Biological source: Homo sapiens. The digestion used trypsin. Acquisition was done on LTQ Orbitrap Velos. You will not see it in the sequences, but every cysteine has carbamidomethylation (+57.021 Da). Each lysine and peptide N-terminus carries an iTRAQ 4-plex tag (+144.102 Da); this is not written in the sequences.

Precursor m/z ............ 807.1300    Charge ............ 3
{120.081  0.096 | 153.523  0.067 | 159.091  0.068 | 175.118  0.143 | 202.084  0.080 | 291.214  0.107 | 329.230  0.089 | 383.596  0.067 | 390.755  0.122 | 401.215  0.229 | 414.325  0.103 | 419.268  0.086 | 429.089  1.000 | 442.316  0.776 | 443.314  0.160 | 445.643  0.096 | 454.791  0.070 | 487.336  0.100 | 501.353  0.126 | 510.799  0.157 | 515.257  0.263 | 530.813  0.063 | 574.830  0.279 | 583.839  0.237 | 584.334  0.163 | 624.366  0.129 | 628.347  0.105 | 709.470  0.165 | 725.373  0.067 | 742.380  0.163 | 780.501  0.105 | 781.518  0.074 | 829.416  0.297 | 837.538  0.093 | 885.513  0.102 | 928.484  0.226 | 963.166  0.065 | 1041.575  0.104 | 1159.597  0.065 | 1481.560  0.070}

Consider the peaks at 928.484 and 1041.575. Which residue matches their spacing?
Here the gap is 113.091, a match for leucine or isoleucine (L/I) with its residue mass of 113.084.

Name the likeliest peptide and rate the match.
* IAIPGLAGAGNSVLLVSNLNPER - confident, 99%

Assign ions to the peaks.
175.118 y_1 | 401.215 y_3 | 515.257 y_4 | 628.347 y_5 | 742.380 y_6 | 829.416 y_7 | 928.484 y_8 | 1041.575 y_9 | 329.230 b_2 | 442.316 b_3 | 709.470 b_6 | 780.501 b_7 | 837.538 b_8 | 725.373 y_6-NH3 | 414.325 a_3 | 202.084 internal NS | 443.314 b_3 M+1

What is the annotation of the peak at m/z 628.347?
Peak m/z 628.347 -> y_5: the last 5 residues (LNPER), charge 1+.